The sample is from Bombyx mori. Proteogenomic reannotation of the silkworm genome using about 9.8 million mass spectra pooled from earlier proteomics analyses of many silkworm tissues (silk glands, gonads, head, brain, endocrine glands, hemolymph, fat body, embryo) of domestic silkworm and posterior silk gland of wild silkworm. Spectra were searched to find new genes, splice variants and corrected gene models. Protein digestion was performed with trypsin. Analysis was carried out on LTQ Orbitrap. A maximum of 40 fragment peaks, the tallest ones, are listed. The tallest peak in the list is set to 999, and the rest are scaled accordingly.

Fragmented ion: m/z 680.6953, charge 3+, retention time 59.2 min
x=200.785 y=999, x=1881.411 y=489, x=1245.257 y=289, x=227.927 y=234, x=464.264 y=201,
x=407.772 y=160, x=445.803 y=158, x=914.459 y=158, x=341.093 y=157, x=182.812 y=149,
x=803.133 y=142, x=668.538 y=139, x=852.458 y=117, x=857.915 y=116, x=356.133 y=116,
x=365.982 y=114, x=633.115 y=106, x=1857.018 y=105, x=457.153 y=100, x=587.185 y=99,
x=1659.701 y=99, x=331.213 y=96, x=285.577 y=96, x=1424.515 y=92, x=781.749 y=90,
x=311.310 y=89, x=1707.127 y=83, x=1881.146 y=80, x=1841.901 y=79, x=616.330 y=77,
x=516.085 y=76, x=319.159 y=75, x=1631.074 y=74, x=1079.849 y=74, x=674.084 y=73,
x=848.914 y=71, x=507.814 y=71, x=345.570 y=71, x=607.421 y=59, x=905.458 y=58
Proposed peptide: VLLPDTAFISGFVM[Oxidation]TLDGK, 40% / something else, 60%
Precursor neutral mass: 2039.064 Da
Matched peaks: {"y3": 319.159, "y16 2+": 857.915, "y17 2+": 914.459, "y6-CH4SO": 616.330, "y16-H2O 2+": 848.914, "y17-H2O 2+": 905.458}